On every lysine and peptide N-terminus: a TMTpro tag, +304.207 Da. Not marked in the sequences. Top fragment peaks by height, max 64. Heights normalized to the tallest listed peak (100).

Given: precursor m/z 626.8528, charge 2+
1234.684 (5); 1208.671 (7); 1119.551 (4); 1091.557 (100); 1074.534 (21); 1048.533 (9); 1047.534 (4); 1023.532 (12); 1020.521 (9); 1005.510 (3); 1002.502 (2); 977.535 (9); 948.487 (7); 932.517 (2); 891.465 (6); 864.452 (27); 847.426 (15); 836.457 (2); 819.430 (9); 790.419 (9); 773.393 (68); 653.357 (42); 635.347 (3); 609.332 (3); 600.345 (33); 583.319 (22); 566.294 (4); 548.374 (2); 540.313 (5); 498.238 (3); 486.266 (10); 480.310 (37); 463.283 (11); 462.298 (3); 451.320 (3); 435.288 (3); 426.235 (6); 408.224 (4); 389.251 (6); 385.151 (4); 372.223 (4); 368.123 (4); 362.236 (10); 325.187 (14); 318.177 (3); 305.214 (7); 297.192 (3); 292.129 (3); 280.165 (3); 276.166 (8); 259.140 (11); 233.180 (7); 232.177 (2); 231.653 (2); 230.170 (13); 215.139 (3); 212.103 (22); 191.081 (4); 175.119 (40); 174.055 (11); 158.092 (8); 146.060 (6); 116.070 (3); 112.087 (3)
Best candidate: GTW[Trp->Kynurenin]PNITR - fairly confident, 90%
PTMs: oxidation to kynurenine on W3
Monoisotopic mass: 1251.6896 Da
Precursor error: +1.1 ppm
Matched intensity: 56%
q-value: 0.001
Protein match: Putative mitochondrial transporter UCP3 (Ucp3, P56501)
Assigned peaks:
* 773.393 = y6-NH3
* 653.357 = b3
* 175.119 = y1
* 600.345 = y5
* 864.452 = b5
* 212.103 = int. PN
* 583.319 = y5-NH3
* 847.426 = b5-NH3
* 325.187 = int. PNI
* 259.140 = y2-NH3
* 463.283 = b2
* 486.266 = y4-NH3
* 362.236 = b1
* 977.535 = b6
* 790.419 = y6
* 276.166 = y2
* 158.092 = y1-NH3
* 305.214 = tag ion
* 891.465 = y7
* 389.251 = y3
* 426.235 = int. PNIT
* 372.223 = y3-NH3
* 112.087 = immonium R-NH3
* 635.347 = b3-H2O
* 435.288 = a2
* 292.129 = int. TW[Trp->Kynurenin]
* 215.139 = int. IT
* 836.457 = a5

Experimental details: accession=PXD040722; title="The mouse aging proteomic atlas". Sample organism: Mus musculus. The digestion used trypsin. Spectra were acquired on Orbitrap Fusion Lumos.